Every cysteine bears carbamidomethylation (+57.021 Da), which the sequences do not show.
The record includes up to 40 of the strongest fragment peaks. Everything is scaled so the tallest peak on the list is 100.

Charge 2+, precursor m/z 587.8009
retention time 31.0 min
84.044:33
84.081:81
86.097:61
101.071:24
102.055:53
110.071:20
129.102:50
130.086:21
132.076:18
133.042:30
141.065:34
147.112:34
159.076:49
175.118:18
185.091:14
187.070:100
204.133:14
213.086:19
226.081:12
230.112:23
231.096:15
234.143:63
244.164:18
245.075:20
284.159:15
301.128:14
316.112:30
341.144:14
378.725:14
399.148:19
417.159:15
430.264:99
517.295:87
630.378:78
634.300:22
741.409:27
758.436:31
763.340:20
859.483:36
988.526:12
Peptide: ADETQLSPVSK - 0.99
Elemental formula: C49H83N13O20 | Mass error: -0.4 ppm | Share of listed intensity explained: 82% | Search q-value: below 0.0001 | Source protein: Plectin b (LOC115567390, A0A671WSJ2) | Protein positions: 612-622 | Taxon: Sparus aurata | Measured neutral mass: 1173.587 Da
Fragment assignments: {"y1": 147.112, "y2": 234.143, "y4": 430.264, "y5": 517.295, "y6": 630.378, "y7": 758.436, "y8": 859.483, "y9": 988.526, "b2": 187.070, "b3": 316.112, "b4": 417.159, "y1-H2O": 129.102, "y1-NH3": 130.086, "y7-NH3": 741.409, "b4-H2O": 399.148, "a2": 159.076, "int SP": 185.091, "int ET-H2O": 213.086, "int TQ": 230.112, "int ET": 231.096, "int DE": 245.075, "int SPV": 284.159, "immonium E-H2O": 84.044, "immonium K-NH3": 84.081, "immonium L/I": 86.097, "immonium Q": 101.071, "immonium E": 102.055}

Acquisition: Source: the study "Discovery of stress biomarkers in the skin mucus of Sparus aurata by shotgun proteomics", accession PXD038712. The biological material was derived from Sparus aurata. Proteolysis was carried out with trypsin. Instrument | Q Exactive.